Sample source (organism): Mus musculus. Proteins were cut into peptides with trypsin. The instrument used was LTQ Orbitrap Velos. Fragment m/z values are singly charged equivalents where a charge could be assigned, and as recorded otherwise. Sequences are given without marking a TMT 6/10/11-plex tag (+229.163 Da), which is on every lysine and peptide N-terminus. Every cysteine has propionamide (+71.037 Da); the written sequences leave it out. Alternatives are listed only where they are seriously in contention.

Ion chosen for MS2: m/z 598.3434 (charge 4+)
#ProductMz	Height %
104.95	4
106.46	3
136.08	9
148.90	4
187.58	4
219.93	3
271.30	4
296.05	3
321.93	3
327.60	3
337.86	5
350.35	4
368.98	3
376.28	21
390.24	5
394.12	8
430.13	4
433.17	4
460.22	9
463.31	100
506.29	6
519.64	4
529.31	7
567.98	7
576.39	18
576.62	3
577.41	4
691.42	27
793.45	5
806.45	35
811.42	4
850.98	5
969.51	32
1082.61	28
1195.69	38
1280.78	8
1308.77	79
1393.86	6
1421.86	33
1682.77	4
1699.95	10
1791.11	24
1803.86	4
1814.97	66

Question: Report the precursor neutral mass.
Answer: The neutral mass is 2389.344 Da, from (m/z − 1.00728) × 4.

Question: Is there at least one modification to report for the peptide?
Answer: Affirmative: deamidation on N2.

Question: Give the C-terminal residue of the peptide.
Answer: It is lysine (K).

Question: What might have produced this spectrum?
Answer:
1) DN[+0.9840]GKHALIIYDDLSK	0.98

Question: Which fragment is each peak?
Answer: 376.28 y1 +K, 463.31 y2 +S, 576.39 y3 +L, 691.42 y4 +D, 806.45 y5 +D, 969.51 y6 +Y, 460.22 b2 +DN[+0.9840], 506.29 b5(2+) +GKH, 337.86 b5(3+), 1082.61 b6 +A, 1195.69 b7 +L, 1308.77 b8 +I, 1421.86 b9 +I, 1699.95 b11 +YD, 1814.97 b12 +D, 1280.78 a8, 1393.86 a9, 394.12 int YDD, 136.08 Y immonium

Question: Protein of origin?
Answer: ATP synthase F(1) complex subunit alpha, mitochondrial (Atp5f1a, Q03265), residues 302 to 316.

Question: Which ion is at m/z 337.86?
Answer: Identity of m/z 337.86: b5(3+) - the first 5 residues (DNGKH), charge 3+.